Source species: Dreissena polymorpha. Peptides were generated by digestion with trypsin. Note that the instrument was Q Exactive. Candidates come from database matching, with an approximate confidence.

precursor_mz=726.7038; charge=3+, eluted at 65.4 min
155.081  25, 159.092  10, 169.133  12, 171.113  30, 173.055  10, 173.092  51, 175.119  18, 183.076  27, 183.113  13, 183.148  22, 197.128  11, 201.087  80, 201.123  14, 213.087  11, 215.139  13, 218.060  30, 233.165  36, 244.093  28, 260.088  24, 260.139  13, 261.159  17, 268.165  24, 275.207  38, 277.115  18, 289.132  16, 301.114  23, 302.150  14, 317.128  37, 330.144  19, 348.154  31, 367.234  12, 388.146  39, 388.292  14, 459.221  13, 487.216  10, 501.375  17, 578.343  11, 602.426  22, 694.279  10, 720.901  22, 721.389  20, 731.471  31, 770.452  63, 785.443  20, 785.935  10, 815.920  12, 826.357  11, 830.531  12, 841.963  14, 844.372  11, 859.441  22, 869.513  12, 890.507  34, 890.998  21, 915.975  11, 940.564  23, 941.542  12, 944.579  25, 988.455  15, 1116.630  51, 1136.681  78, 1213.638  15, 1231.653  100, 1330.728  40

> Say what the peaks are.
275.207 y2+ +KK; 388.292 y3+ +I; 501.375 y4+ +L; 602.426 y5+ +T; 731.471 y6+ +E; 830.531 y7+ +V; 944.579 y8+ +N; 1116.630 y10+ +GD; 1231.653 y11+ +D; 1330.728 y12+ +V; 815.920 y15++ +GDQ; 859.441 y16++ +S; 915.975 y17++ +L; 201.087 b2+ +EA; 348.154 b3+ +F; 1213.638 y11-H2O+; 720.901 y13-H2O++; 721.389 y13-NH3++; 183.076 b2-H2O+; 330.144 b3-H2O+; 173.092 a2+; 173.055 GD internal; 183.113 LS-H2O internal; 197.128 TL-H2O internal; 201.123 LS internal; 215.139 TL internal; 233.165 FL-CO internal; 244.093 DQ internal; 260.088 SGD internal; 261.159 FL internal; 301.114 GDQ internal; 388.146 SGDQ internal

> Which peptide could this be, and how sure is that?
EAFLSGDQVDGDNVETLIKK
P(correct): 99%
Probably mixed in: C[Carbamidomethyl]GVPVAVPALTVNR (2+), giving 175.119 y1+; 218.060 b2+; 317.128 b3+; 770.452 y7+; 940.564 y9+; 1136.681 y11+